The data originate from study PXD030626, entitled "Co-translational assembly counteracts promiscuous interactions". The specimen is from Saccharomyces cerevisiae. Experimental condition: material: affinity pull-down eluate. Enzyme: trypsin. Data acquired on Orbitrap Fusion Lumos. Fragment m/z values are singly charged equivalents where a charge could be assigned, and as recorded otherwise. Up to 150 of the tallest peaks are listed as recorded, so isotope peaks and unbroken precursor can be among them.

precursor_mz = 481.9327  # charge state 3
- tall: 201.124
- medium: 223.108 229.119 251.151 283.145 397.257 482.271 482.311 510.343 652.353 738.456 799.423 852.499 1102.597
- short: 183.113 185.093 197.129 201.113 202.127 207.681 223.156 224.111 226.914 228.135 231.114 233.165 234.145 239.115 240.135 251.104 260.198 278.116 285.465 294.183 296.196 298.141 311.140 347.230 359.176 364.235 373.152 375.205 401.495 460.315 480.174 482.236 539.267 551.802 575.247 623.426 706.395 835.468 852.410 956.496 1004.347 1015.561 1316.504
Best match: DIISYNDIIHLK (very strong, 99%)
PTMs: none
Chemical formula: C66H106N16O20
Calculated monoisotopic mass: 1442.7769 Da
Mass error: -0.5 ppm
Share of listed intensity explained: 56%
Cleavages seen: 9 of 11
Protein: Nucleoporin NUP170 (NUP170, P38181)
Explained peaks:
ion	m/z
a2	201.124
a2 isotope	202.127
internal SY-CO	223.108
internal IH-CO	223.156
internal SY-CO isotope	224.111
b2	229.119
internal SY	251.104
internal IH	251.151
y2	260.198
internal YN	278.116
internal IIH	364.235
y3	397.257
internal SYND	480.174
y4	510.343
y9 2+	551.802
y5	623.426
y6	738.456
y7-NH3	835.468
y7	852.499
y8	1015.561
y9	1102.597